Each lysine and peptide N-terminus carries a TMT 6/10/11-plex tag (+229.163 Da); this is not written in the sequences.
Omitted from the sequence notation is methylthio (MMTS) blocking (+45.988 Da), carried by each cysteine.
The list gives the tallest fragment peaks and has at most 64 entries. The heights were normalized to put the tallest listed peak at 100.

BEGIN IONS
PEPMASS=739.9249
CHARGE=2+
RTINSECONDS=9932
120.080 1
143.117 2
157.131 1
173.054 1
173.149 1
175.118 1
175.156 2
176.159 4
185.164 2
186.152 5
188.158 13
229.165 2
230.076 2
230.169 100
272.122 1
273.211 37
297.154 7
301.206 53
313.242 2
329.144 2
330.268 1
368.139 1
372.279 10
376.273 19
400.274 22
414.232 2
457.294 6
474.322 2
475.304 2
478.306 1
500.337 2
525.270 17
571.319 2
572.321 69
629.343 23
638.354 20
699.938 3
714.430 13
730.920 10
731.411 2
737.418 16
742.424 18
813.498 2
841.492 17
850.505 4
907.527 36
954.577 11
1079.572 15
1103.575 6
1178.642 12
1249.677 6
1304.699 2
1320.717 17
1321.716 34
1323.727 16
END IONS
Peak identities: 230.17 whole tag, 572.32 b4, 301.21 b1, 273.21 a1, 907.53 y6, 629.34 b5, 400.27 b2, 638.35 y3, 376.27 y1, 742.42 b6, 525.27 y2, 841.49 b7, 737.42 y4, 1079.57 y8, 714.43 a6, 1178.64 y9, 954.58 b8, 372.28 a2, 730.92 precursor-H2O++, 457.29 b3, 1103.58 b9, 850.51 y5, 731.41 precursor-NH3++, 230.08 internal GDG, 813.50 a7, 329.14 internal VGDG, 272.12 internal VGD, 173.05 internal GD
ID: AVGDGIVLCK (confident)
Molecular formula: C59[13C]8H117N13[15N]2O17S2 | Theoretical neutral mass: 1477.8402 Da | Explained intensity: 80% | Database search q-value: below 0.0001 | Neutral mass: 1477.835 Da | Residues whose order the peaks leave open: none

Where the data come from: The study's record names Mus musculus and Rattus norvegicus. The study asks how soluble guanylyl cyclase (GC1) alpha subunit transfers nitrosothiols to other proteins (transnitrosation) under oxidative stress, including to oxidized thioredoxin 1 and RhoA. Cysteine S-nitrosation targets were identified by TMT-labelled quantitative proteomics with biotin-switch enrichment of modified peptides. For digestion, trypsin was used. Spectrometer: Q Exactive HF.